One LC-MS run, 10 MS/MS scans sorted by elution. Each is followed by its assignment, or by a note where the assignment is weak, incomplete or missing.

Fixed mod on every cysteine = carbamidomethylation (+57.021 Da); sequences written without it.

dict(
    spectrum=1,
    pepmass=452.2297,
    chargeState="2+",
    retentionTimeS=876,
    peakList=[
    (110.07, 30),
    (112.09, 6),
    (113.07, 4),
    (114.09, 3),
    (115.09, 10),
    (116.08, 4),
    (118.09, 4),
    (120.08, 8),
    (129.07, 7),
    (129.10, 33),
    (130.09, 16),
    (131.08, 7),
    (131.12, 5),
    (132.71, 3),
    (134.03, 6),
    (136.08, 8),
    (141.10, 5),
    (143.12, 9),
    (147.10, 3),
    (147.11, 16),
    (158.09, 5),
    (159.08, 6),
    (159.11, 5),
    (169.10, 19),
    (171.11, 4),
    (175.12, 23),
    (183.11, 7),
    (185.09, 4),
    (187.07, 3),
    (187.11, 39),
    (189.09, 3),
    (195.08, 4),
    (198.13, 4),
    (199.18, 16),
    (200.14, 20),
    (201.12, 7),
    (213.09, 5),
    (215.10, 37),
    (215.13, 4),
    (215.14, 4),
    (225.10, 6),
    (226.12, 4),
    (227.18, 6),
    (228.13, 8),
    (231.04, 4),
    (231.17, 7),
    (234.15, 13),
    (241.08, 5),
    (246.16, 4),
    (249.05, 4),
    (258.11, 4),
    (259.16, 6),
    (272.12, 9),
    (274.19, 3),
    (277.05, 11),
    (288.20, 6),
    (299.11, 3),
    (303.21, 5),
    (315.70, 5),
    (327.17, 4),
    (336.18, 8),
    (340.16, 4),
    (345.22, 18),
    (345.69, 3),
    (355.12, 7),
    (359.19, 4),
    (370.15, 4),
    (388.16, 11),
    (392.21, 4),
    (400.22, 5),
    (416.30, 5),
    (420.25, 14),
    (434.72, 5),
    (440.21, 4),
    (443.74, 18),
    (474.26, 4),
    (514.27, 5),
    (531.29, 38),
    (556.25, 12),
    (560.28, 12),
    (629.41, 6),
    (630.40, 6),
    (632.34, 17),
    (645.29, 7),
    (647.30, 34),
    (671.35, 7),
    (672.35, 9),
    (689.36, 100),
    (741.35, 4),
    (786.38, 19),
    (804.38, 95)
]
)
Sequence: unassigned
Neutral mass: 902.445 Da

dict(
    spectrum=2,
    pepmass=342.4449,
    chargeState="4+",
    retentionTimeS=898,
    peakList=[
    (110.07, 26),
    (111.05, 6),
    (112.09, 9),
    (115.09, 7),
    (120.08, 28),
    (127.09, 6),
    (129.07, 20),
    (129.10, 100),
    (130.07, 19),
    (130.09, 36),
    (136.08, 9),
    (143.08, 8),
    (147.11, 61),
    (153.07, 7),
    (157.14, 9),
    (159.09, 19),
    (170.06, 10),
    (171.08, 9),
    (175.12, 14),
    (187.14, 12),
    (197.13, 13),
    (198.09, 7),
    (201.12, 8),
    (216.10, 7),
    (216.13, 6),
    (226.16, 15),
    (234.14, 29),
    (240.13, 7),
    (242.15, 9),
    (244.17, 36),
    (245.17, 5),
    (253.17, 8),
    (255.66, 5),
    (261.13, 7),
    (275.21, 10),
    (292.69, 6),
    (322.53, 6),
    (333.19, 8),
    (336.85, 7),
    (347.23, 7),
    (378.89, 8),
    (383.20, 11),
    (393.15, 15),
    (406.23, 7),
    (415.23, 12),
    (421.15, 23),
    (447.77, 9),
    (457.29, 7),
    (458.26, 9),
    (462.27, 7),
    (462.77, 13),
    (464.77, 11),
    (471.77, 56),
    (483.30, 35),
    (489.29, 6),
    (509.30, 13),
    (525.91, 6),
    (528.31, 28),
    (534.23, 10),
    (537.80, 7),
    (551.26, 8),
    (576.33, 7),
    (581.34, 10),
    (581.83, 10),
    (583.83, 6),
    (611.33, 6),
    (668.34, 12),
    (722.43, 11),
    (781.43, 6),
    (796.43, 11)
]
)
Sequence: unassigned
Neutral mass: 1365.750 Da

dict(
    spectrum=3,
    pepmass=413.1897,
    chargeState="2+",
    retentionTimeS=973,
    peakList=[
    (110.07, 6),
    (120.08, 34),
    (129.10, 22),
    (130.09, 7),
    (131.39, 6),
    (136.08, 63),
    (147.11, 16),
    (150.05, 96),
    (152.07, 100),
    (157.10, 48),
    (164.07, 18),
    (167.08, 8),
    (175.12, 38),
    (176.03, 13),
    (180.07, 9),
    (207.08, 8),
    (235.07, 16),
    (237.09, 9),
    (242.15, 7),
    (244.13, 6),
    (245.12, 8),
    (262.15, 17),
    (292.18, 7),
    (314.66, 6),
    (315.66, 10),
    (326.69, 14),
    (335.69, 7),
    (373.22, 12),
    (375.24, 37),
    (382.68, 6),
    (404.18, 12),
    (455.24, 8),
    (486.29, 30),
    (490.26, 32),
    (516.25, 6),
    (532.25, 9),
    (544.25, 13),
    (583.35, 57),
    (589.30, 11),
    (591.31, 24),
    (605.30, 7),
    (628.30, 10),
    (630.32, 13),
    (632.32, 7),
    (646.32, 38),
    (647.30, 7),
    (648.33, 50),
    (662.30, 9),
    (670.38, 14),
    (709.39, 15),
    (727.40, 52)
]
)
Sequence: YGDLDSR
Chance of being right: 0.85
Not ruled out: another sequence or form (confidence 0.15)
Mods: none | Error: -1.9 ppm | Bond coverage: 5 of 6 | Source protein: Phosphatidate cytidylyltransferase 1 (CDS1, Q92903) | Protein positions: 47-53 | Neutral mass: 824.365 Da | Order taken from the database: L4-D5
Annotated peaks: 175.12 (y1), 262.15 (y2), 490.26 (y4), 605.30 (y5), 662.30 (y6), 245.12 (y2-NH3), 404.18 (prec-H2O++), 136.08 (immonium Y)
Likely co-fragmented peptide: VGSPPLEK/2 at m/z 413.74, with 147.11 (y1), 157.10 (b2), 244.13 (b3), 486.29 (y4), 583.35 (y5), 670.38 (y6), 727.40 (y7)

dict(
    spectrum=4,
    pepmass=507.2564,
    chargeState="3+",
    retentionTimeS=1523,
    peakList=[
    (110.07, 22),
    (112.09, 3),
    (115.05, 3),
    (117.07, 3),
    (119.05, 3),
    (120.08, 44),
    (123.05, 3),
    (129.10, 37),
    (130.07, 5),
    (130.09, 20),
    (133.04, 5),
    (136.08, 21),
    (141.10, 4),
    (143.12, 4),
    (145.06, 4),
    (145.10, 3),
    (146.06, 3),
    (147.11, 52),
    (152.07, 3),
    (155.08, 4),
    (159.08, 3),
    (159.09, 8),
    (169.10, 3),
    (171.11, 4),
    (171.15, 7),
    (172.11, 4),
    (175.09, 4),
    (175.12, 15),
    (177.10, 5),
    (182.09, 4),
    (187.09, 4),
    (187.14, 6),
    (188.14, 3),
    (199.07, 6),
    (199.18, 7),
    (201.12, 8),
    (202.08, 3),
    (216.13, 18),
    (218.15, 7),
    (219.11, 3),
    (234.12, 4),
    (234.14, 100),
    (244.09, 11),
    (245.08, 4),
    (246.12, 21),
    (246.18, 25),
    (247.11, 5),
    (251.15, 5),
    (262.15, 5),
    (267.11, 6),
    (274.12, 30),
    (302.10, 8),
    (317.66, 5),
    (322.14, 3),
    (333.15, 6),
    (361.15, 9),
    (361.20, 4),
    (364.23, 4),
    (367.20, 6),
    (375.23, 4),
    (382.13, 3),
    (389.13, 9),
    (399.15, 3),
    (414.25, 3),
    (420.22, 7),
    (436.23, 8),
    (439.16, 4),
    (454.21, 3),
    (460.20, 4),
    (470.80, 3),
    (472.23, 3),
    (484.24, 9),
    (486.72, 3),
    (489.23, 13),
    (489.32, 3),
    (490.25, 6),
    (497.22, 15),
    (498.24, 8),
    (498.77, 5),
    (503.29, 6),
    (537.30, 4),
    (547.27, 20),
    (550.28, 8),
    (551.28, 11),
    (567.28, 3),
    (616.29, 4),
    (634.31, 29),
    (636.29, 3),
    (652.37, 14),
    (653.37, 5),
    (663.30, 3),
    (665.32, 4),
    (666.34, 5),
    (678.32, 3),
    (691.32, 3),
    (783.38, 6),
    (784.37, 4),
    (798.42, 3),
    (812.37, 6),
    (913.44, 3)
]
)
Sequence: no reliable match
Neutral mass: 1518.747 Da

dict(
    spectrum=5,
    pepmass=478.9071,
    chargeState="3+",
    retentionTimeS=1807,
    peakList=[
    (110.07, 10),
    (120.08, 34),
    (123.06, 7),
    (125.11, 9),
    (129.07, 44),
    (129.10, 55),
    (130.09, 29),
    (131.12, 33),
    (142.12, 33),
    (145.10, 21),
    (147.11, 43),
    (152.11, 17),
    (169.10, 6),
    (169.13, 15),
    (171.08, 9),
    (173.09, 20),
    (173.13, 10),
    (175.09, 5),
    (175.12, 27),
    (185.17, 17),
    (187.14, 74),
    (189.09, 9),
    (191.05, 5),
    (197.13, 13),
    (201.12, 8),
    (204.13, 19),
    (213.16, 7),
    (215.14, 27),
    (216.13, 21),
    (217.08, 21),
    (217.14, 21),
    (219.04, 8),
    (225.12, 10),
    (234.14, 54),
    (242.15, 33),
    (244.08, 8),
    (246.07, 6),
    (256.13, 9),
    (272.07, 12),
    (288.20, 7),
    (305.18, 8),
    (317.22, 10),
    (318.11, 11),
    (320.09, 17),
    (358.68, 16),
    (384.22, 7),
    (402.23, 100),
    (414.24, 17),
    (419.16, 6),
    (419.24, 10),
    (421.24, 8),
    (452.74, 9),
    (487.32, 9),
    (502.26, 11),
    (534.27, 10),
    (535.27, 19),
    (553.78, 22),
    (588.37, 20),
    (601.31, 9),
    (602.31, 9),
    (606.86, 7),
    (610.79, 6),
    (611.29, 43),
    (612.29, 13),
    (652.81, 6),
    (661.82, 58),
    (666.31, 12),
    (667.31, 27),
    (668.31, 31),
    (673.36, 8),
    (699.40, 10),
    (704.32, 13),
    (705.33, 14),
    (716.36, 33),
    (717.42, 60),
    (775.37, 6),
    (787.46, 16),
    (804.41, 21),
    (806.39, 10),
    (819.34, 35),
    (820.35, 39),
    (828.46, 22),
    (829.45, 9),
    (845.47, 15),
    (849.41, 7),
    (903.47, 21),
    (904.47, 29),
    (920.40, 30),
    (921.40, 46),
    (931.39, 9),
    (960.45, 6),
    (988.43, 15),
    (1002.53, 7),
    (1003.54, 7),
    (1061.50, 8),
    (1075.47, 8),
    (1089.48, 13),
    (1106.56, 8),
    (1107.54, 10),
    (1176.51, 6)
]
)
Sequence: no peptide assigned
Neutral mass: 1433.699 Da

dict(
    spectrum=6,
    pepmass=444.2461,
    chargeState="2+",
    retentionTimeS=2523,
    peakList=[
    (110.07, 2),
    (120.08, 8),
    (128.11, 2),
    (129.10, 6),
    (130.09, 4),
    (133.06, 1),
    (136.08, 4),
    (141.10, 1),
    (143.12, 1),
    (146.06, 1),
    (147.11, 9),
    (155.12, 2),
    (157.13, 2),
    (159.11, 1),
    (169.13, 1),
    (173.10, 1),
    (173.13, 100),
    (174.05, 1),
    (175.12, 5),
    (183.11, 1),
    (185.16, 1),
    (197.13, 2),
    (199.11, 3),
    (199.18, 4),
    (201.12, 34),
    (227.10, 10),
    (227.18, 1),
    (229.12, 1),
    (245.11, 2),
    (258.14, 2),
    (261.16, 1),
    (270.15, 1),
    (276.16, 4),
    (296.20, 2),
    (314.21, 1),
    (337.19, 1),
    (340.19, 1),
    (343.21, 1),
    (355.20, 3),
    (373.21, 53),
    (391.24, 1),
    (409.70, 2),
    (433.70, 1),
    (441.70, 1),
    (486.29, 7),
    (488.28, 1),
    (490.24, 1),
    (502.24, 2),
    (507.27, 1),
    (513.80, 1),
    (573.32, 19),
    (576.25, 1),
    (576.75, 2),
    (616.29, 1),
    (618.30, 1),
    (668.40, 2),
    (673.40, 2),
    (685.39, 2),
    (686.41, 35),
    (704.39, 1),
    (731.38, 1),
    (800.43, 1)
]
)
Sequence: GVTGSLPEK
Chance of being right: 0.95
Not ruled out: none in contention
Mods: none | Error: +1.9 ppm | Bond coverage: 7 of 8 | Source protein: 1-phosphatidylinositol 4,5-bisphosphate phosphodiesterase beta-2 (Plcb2, A3KGF7) | Protein positions: 836-844 | Neutral mass: 886.478 Da | Order taken from the database: G1-V2
Annotated peaks: 147.11 (y1), 276.16 (y2), 373.21 (y3), 486.29 (y4), 573.32 (y5), 731.38 (y7), 258.14 (b3), 130.09 (y1-NH3), 355.20 (y3-H2O), 129.10 (a2)

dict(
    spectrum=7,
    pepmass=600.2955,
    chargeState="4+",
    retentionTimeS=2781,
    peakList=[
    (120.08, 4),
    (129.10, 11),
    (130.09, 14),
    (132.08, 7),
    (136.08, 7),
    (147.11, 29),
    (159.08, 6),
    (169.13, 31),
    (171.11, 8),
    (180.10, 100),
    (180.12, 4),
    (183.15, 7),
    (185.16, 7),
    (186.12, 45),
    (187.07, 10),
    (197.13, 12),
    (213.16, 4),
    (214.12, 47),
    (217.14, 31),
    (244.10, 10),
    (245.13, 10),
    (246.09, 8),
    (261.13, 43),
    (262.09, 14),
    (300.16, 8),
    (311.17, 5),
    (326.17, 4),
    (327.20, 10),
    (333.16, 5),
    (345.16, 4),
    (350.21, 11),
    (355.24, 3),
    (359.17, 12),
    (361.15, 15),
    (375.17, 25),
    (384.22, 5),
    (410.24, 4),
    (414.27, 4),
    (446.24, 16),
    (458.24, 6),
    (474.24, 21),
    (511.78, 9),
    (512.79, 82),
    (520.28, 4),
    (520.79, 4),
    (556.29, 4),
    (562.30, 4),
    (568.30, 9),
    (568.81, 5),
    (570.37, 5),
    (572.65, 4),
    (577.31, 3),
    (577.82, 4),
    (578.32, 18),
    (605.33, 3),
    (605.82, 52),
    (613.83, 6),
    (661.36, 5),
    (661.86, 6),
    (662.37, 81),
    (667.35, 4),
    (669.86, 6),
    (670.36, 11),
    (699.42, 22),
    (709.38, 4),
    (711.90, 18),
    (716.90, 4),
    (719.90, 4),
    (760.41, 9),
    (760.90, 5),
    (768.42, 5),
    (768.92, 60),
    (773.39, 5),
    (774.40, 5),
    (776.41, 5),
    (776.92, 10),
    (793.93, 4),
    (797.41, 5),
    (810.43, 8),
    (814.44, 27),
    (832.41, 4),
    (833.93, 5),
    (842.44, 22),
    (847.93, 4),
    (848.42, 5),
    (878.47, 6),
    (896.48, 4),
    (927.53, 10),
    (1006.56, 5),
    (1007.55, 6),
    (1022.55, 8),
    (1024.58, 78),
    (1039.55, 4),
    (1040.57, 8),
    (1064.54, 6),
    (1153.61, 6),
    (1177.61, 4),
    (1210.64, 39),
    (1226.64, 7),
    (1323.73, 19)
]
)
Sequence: no peptide assigned
Neutral mass: 2397.153 Da
Some peaks fit a peptide that may have been co-isolated: IM[Oxidation]NVIGEPIDERGPIK/3 at m/z 599.66, with 147.11 (y1), 261.13 (b2), 375.17 (b3), 414.27 (y4), 474.24 (b4), 570.37 (y5), 699.42 (y6), 773.39 (b7), 814.44 (y7), 927.53 (y8), 1024.58 (y9), 1210.64 (y11), 1323.73 (y12)

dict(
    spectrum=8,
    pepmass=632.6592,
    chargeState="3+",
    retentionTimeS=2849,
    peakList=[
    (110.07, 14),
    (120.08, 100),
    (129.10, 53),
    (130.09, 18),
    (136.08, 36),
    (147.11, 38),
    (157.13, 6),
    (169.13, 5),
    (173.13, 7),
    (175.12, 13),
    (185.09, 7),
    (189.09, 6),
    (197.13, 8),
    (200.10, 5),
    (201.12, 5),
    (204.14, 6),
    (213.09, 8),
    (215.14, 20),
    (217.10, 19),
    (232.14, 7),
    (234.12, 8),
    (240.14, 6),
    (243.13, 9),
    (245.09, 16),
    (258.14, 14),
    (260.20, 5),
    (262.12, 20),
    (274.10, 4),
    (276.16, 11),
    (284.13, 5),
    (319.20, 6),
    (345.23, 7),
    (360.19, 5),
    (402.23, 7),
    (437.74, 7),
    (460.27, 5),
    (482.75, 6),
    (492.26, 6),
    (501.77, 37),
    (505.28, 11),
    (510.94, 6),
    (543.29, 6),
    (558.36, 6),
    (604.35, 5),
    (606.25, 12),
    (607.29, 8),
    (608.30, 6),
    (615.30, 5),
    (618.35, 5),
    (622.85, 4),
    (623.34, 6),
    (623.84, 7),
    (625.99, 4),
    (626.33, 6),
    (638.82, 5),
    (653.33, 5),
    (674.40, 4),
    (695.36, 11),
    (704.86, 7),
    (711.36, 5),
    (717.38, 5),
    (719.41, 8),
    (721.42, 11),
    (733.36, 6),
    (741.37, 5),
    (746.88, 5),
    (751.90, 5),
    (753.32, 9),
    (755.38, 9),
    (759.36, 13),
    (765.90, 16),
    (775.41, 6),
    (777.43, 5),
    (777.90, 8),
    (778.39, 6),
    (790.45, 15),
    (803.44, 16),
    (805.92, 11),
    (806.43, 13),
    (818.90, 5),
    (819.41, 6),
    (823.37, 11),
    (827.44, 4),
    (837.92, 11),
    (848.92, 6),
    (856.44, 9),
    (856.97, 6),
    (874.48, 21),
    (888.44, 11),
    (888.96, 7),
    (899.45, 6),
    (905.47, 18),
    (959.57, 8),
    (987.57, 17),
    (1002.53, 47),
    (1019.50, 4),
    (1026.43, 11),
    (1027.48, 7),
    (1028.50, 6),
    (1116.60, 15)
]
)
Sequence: ELVFKEDGQEYAQVIK
Chance of being right: 0.40
Not ruled out: another sequence or form (confidence 0.60)
Neutral mass: 1894.956 Da
Annotated peaks: 147.11 (y1), 260.20 (y2), 558.36 (y5), 721.42 (y6), 777.90 (y13++), 827.44 (y14++), 243.13 (b2), 818.90 (b14++), 129.10 (y1-H2O), 130.09 (y1-NH3), 695.36 (y12-H2O++), 1028.50 (b9-H2O), 215.14 (a2), 120.08 (immonium F), 136.08 (immonium Y)
Likely co-fragmented peptide: FNPDATIWTAK/2 at m/z 632.32, with 319.20 (y3), 505.28 (y4), 719.41 (y6), 790.45 (y7), 905.47 (y8), 1002.53 (y9)

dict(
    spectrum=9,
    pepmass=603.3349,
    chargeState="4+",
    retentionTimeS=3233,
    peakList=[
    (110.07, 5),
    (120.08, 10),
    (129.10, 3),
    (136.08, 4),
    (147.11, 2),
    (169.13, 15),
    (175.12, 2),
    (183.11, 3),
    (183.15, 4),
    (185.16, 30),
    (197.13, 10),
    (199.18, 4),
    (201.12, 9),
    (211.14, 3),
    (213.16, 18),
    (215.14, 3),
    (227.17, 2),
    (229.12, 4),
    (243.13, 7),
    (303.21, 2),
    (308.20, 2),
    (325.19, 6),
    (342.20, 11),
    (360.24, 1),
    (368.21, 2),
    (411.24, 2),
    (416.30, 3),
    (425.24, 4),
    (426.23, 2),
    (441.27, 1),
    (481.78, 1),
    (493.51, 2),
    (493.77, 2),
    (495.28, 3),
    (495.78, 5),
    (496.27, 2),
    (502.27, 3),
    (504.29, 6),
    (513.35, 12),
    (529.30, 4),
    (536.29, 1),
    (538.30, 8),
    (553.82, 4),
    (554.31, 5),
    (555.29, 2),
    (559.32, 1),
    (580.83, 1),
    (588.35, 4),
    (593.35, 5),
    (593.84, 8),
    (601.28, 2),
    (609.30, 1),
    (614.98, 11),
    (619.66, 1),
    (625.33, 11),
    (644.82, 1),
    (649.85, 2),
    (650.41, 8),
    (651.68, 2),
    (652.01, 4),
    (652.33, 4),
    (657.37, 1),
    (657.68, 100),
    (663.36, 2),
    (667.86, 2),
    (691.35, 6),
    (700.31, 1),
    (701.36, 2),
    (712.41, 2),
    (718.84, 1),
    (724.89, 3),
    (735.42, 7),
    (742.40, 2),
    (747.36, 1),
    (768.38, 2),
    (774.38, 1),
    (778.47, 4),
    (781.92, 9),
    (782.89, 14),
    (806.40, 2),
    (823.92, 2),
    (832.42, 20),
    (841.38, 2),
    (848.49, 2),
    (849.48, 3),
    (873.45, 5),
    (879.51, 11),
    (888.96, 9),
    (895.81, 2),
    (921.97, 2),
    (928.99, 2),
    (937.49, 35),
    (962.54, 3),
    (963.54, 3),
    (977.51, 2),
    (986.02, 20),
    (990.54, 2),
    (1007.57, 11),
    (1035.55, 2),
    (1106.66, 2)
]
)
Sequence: VRAGAVGTHLPTSSLDIFGDLRK
Chance of being right: 0.90
Not ruled out: none in contention
Mods: none | Error: -1.0 ppm | Bond coverage: 13 of 22 | Source protein: Signal peptidase complex catalytic subunit SEC11C (Sec11c, Q9D8V7) | Protein positions: 2-24 | Neutral mass: 2409.310 Da | Order taken from the database: V1-V6, G7-T8, P11-T12, G19-D20
Annotated peaks: 147.11 (y1), 303.21 (y2), 416.30 (y3), 588.35 (y5), 735.42 (y6), 368.21 (y6++), 848.49 (y7), 963.54 (y8), 724.89 (y13++), 928.99 (y17++), 619.66 (y17+++), 712.41 (b8), 849.48 (b9), 425.24 (b9++), 962.54 (b10), 481.78 (b10++), 580.83 (b12++), 667.86 (b14++), 781.92 (b16++), 559.32 (b17+++), 129.10 (y1-H2O), 120.08 (b2-NH3++), 593.35 (b7-H2O), 110.07 (immonium H)
Likely co-fragmented peptide: VLEVPPIVYLRQEQEEEGRK/4 at m/z 603.58, with 213.16 (b2), 342.20 (b3), 360.24 (y3), 441.27 (b4), 747.36 (y6)

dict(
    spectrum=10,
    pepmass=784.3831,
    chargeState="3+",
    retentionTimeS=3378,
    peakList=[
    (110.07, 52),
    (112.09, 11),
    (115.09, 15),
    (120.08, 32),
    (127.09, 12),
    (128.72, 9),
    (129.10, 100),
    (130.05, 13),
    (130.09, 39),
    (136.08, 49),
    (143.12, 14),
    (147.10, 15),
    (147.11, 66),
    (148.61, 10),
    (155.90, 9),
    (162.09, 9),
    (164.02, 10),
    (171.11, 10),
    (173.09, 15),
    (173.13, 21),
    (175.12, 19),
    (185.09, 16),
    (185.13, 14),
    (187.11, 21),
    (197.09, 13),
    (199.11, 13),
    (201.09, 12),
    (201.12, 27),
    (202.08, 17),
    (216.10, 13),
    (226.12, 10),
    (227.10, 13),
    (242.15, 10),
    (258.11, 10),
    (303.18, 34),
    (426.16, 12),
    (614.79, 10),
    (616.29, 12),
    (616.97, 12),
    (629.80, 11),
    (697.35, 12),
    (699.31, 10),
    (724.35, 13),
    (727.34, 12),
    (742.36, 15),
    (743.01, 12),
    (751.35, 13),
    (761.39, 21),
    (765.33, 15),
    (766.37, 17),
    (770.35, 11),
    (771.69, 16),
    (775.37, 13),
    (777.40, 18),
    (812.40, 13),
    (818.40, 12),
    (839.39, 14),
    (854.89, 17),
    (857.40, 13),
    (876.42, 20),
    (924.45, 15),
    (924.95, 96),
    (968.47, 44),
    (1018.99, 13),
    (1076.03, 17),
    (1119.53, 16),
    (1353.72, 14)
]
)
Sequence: LSNTSPEFQEMSLLERADQR
Chance of being right: 0.90
Not ruled out: none in contention
Mods: none | Error: +2.2 ppm | Bond coverage: 8 of 19 | Neutral mass: 2350.127 Da | Order taken from the database: P6-F8, Q9-D18
Annotated peaks: 175.12 (y1), 303.18 (y2), 924.95 (y15++), 968.47 (y16++), 1018.99 (y17++), 1076.03 (y18++), 1119.53 (y19++), 201.12 (b2), 876.42 (b8), 173.13 (a2), 112.09 (immonium R-NH3), 120.08 (immonium F)

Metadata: The study's record names Homo sapiens and Mus musculus. Experimental condition: strain: C57BL/6; material: cerebellum; genotype: Sacs knockout; extract: whole tissue lysate (8 M urea); method: Orbitrap Exploris 480. Proteins were proteolysed with trypsin. Fragmentation by HCD.